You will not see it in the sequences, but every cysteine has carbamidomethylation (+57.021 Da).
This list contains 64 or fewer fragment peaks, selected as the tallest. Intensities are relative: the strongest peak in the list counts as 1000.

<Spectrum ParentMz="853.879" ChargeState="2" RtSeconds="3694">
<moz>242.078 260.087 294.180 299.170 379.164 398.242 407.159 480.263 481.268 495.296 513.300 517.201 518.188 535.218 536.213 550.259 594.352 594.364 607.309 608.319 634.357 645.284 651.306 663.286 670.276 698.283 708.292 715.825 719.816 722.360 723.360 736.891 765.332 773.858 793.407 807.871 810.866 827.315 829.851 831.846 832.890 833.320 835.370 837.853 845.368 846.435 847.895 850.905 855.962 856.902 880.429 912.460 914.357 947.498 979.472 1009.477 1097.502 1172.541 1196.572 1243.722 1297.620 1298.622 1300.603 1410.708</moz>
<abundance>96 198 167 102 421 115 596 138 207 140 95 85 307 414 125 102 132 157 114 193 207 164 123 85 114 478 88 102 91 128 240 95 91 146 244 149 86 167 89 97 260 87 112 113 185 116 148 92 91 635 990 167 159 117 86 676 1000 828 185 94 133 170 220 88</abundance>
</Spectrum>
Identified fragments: 294.180 is y(2), 480.263 is y(3), 608.319 is y(4), 722.360 is y(5), 793.407 is y(6), 880.429 is y(7), 1009.477 is y(8), 1172.541 is y(9), 1300.603 is y(10), 260.087 is b(3), 407.159 is b(4), 535.218 is b(5), 698.283 is b(6), 827.315 is b(7), 914.357 is b(8), 715.825 is y(11)-NH3 2+, 242.078 is b(3)-H2O, 517.201 is b(5)-H2O, 518.188 is b(5)-NH3, 379.164 is a(4), 845.368 is precursor-NH3 2+
Best candidate: GSDFQYESANQWFK (confidence 99%)
Modified residues: none
Elemental formula: C78H103N19O25
Calculated mass: 1705.7372 Da
Bonds covered: 10 of 13
Observed mass: 1705.743 Da
Peptide ends: one end was not made by the enzyme

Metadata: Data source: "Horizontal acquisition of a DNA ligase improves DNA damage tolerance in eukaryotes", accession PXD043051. Sample species: Adineta vaga. Sample conditions: material: whole animal soluble protein extract. Proteins were subjected to digestion with trypsin. For these measurements the instrument was timsTOF Pro.